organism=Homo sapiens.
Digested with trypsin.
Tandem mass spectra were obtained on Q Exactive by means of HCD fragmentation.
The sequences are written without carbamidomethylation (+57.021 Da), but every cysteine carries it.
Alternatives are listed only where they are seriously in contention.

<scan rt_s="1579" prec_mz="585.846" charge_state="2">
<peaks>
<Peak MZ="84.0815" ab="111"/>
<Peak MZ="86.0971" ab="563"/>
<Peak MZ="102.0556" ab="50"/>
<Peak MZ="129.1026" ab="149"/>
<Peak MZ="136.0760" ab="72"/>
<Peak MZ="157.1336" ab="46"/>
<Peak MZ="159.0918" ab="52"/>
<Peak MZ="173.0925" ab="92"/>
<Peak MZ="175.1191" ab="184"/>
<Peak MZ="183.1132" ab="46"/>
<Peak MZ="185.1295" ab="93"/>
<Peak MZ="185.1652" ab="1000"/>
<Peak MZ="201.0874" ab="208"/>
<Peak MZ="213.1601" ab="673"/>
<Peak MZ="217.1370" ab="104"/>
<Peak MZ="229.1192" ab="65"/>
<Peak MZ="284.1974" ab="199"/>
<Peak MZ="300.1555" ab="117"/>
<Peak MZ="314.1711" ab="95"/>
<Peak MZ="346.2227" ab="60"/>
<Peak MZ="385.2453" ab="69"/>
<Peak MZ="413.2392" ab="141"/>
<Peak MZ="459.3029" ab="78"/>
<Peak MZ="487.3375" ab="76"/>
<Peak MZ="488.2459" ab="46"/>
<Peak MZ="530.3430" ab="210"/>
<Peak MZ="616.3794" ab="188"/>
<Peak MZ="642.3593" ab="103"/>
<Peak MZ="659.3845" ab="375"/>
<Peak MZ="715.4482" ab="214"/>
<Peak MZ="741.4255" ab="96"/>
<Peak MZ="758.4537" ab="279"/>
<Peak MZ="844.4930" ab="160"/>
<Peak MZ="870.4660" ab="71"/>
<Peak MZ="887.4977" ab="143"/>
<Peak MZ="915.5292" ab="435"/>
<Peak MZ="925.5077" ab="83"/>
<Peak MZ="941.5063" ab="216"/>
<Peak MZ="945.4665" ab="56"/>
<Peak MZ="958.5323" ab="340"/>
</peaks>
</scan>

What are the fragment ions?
{"y1 +R": 175.12, "y2 +K[Carbamyl]": 346.22, "y3 +L": 459.30, "y4 +A": 530.34, "y5 +E": 659.38, "y6 +V": 758.45, "y7 +E": 887.50, "y8 +A": 958.53, "b2 +VL": 213.16, "b3 +A": 284.20, "b4 +E": 413.24, "y5-NH3": 642.36, "y6-NH3": 741.43, "y7-NH3": 870.47, "y8-NH3": 941.51, "a2": 185.17, "a4": 385.25, "LA-CO internal": 157.13, "AE-CO internal": 173.09, "LA internal": 185.13, "AE internal": 201.09, "EV internal": 229.12, "AEV internal": 300.16, "LAE internal": 314.17, "imm. L/I": 86.10, "imm. E": 102.06}

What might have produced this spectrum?
1) VLAEVEALK[Carbamyl]R: probable, 90%

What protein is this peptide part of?
Prolyl hydroxylase EGLN2 (EGLN2, Q96KS0), residues 206 to 215.